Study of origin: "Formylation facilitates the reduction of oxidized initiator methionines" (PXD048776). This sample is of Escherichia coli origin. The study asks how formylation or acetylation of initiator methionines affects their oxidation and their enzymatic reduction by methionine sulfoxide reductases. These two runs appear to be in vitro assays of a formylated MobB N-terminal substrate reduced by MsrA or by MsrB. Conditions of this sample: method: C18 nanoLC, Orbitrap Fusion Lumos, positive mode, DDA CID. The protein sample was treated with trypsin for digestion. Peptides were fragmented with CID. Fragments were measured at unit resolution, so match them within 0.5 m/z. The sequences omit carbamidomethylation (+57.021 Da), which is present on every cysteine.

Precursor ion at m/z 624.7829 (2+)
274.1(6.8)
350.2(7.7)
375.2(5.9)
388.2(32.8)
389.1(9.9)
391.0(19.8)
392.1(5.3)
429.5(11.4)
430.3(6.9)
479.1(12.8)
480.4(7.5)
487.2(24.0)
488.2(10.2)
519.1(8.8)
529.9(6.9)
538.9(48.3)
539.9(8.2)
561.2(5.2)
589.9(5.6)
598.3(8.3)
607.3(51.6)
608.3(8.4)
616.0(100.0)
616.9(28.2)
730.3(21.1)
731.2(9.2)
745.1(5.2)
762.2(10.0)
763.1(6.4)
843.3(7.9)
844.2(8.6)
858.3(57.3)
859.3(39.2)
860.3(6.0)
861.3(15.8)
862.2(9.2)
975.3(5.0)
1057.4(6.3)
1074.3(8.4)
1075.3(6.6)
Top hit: GDW[Dioxidation]QNEVNVR, probability 0.90
Mods: dioxidation on W3
Chemical formula: C51H77N17O20
Monoisotopic mass: 1247.5531 Da
Mass error: -1.5 ppm
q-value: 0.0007
Protein match: Formate acetyltransferase 1 (pflB, P09373)
Protein positions: 18-27
Taxon: Escherichia coli
Observed mass: 1247.551 Da
Ions assigned:
274.1 y2
388.2 y3
487.2 y4
730.3 y6
858.3 y7
429.5 y7++
538.9 y8++
391.0 b3
519.1 b4
762.2 b6
861.3 b7
975.3 b8
1074.3 b9
745.1 b6-NH3
843.3 b7-H2O
844.2 b7-NH3
1057.4 b9-NH3
616.0 parent-H2O++
389.1 y3 M+1
392.1 b3 M+1
488.2 y4 M+1
731.2 y6 M+1
763.1 b6 M+1
859.3 y7 M+1
862.2 b7 M+1
1075.3 b9 M+1